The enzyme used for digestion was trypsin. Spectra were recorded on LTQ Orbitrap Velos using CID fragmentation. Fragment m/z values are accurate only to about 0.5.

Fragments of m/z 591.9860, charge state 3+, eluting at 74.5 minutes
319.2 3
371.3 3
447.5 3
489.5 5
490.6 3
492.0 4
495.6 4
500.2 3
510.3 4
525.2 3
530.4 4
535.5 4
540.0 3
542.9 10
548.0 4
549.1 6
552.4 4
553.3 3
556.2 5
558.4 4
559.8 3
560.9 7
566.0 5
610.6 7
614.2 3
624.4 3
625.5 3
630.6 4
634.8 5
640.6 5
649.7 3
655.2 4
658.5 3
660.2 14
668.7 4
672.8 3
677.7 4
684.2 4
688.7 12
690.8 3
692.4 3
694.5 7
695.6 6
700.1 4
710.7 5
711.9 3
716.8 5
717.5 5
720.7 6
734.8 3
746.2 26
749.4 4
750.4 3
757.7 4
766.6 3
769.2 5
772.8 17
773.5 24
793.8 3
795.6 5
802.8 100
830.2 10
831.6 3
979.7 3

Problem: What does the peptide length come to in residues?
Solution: Residue count: 16.

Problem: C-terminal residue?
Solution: The residue is lysine (K).

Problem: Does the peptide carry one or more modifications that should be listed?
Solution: The answer is yes: oxidation on M14.

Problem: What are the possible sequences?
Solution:
1) AVLDERPVVTDITM[+15.9949]AK	0.99

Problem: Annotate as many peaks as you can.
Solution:
| m/z | ion |
|---|---|
| 802.8 | y14(2+) |
| 746.2 | y13(2+) |
| 688.7 | y12(2+) |
| 694.5 | y6 |
| 979.7 | b9 |

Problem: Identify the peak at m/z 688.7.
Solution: Peak m/z 688.7 -> y12(2+): the last 12 residues (ERPVVTDITMAK), charge 2+.

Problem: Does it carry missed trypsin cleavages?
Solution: No missed cleavages.

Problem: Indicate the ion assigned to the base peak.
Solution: That peak, m/z 802.8, is y14(2+): the last 14 residues (LDERPVVTDITMAK), charge 2+.